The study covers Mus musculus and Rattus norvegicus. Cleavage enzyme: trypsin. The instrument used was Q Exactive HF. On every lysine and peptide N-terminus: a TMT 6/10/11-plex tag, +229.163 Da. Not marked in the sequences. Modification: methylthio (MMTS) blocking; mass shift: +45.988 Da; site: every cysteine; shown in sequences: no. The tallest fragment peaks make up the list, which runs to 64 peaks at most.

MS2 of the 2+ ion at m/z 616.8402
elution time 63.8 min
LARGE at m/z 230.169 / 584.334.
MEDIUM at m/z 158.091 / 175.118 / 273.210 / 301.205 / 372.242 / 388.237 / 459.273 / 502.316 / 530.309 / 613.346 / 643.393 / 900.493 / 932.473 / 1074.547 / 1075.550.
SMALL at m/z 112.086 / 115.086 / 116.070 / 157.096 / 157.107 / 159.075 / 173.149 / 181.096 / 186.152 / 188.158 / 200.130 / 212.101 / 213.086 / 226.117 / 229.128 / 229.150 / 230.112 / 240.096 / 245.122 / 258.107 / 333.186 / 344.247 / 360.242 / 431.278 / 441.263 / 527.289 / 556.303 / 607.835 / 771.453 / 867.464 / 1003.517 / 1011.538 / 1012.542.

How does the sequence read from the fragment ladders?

A precursor at m/z 616.8402 with charge 2+ means a neutral mass of 1231.666 Da.

y series (read from the C-terminus; start 19.018, water plus a proton):
y1 175.118: +156.100 = R
y3 333.186: +158.068 = a gap (could be A + S, or G + T, in either order)
y? 932.473: +599.287 = a gap (residues unknown)
From the last y ion to the whole peptide (MH+): 300.20 = A with the terminal +229.16

Stepping through the b ions from the N-terminus, beginning from a proton (1.007):
b1 301.205: +300.198 = A with the terminal +229.16
b2 372.242: +71.037 = A
b3 459.273: +87.031 = S
b4 530.309: +71.036 = A
b5 643.393: +113.084 = L/I
b6 771.453: +128.060 = Q
b7 900.493: +129.040 = E
Between the last b ion and the whole peptide (MH+ - H2O): 314.17 = a gap (residues unknown)

From these steps alone: AASALQE[158.068]R. L is written for L/I.

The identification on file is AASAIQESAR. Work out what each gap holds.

SA weighs 158.069, for the gap of 158.068.
Its calculated mass is 1231.672 Da, and the precursor gives 1231.666.

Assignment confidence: firm
Assigned peaks: y1 (175.118), y3 (333.186), y9 (932.473), b1 (301.205), b2 (372.242), b3 (459.273), b4 (530.309), b5 (643.393), b6 (771.453), b7 (900.493), y1-H2O (157.107), y1-NH3 (158.091), y2-NH3 (229.128), b3-H2O (441.263), a1 (273.210), a2 (344.247), a3 (431.278), a4 (502.316), precursor-H2O++ (607.835), int ASA-H2O (212.101), int ASA (230.112), imm(R-NH3) (112.086), whole tag (230.169)